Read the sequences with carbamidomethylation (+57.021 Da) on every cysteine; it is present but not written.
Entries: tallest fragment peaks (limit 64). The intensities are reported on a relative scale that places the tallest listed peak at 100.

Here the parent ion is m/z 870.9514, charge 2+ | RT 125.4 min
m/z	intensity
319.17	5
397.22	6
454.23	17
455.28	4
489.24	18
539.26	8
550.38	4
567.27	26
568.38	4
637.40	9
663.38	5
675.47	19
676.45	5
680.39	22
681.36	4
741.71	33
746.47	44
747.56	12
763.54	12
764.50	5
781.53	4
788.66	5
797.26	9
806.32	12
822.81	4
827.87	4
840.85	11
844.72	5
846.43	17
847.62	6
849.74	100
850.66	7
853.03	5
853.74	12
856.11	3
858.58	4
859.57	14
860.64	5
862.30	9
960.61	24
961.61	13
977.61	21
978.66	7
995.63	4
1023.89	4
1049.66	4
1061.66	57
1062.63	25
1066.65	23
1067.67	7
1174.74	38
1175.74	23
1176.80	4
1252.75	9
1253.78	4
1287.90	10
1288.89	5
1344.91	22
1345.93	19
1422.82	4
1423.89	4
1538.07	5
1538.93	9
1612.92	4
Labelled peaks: y3+ +DGK 319.17; y5+ +GI 489.24; y6+ +W 675.47; y7+ +A 746.47; y8+ +I 859.57; y9+ +T 960.61; y10+ +T 1061.66; y11+ +L 1174.74; y12+ +L 1287.90; y13+ +G 1344.91; y14++ +H 741.71; y15++ +E 806.32; b3+ +(+43.01)-SEH 397.22; b4+ +G 454.23; b5+ +L 567.27; b6+ +L 680.39; b7+ +T 781.53; b9+ +TI 995.63; b10+ +A 1066.65; b11+ +W 1252.75; b13+ +GI 1422.82; y15-H2O++ 797.26; b6-NH3+ 663.38; b7-H2O+ 763.54; b9-H2O+ 977.61; b10-NH3+ 1049.66; a5+ 539.26; precursor-H2O++ 862.30; b4+ isotope 455.28; b5+ isotope 568.38; y6+ isotope 676.45; b6+ isotope 681.36; y7+ isotope 747.56; b7-H2O+ isotope 764.50; y8+ isotope 860.64; y9+ isotope 961.61; b9-H2O+ isotope 978.66; y10+ isotope 1062.63; b10+ isotope 1067.67; y11+ isotope 1175.74; b11+ isotope 1253.78; y12+ isotope 1288.89; y13+ isotope 1345.93; b13+ isotope 1423.89
Peptide candidates: {"(+43.01)-SEHGLLTTIAWGIDGK": "80%"}

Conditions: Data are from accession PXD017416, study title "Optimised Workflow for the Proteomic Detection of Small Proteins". The sample under study is from Bacillus subtilis subsp. subtilis str. 168. Sample details: strain: 168 trp+; material: cells; extract: Lys-C digest; method: LTQ Orbitrap Elite, CID. Fragmentation was done with CID. Fragments were measured at unit resolution, so match them within 0.5 m/z.